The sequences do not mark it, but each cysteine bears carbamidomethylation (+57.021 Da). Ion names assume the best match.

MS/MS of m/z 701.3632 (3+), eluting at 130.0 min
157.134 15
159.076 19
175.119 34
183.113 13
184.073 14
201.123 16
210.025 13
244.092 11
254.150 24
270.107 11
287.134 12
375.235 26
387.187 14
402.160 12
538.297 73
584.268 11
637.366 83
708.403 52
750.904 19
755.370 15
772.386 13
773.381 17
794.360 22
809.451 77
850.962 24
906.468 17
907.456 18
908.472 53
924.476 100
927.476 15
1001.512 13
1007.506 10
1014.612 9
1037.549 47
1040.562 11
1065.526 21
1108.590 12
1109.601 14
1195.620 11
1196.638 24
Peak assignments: no assignments
Plausible peptides: no confident match
Neutral mass: 2101.068 Da

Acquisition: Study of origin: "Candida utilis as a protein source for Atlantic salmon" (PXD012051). In terms of species, the sample is from Salmo salar. Sample details: material: blood plasma. The peptides come from proteins digested with trypsin. Instrument | Q Exactive.